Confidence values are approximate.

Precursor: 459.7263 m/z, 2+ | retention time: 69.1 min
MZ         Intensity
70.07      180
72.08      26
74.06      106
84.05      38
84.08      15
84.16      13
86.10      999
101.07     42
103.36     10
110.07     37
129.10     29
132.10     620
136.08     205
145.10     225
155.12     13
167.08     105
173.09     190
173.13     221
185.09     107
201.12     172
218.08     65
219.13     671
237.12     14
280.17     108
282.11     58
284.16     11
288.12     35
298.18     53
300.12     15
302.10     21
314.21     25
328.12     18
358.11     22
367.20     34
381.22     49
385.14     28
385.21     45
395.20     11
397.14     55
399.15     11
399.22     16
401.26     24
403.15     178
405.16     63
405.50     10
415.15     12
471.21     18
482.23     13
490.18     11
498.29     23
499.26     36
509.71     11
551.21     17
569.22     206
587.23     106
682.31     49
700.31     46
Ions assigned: [(132.10, "y1"), (219.13, "y2"), (173.09, "b2"), (288.12, "b3"), (403.15, "b4"), (587.23, "b6"), (201.12, "y2-H2O"), (314.21, "y3-H2O"), (498.29, "y5-H2O"), (385.14, "b4-H2O"), (569.22, "b6-H2O"), (682.31, "b7-H2O"), (74.06, "a1"), (145.10, "a2"), (167.08, "internal PS-H2O"), (185.09, "internal PS"), (280.17, "internal PSL-H2O"), (282.11, "internal DPS-H2O"), (298.18, "internal PSL"), (300.12, "internal DPS"), (302.10, "internal ADD"), (328.12, "internal DDP"), (385.21, "internal PSLS"), (399.15, "internal ADDP"), (415.15, "internal DDPS"), (70.07, "Imm-P"), (86.10, "Imm-L/I")]
Likeliest peptide: TADDPSLSL
Est. probability: 99%
Runners-up: nothing close
Formula: C38H63N9O17; Precursor mass error: +4.2 ppm; Intensity explained: 79%; Bonds covered: 6 of 8; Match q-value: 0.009; Taxon: Homo sapiens

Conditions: The origin of the sample is Homo sapiens. The sample: extract: MHC class I immunoprecipitated peptides. The workflow contained no protease digestion step. Analysis was carried out on orbitrap.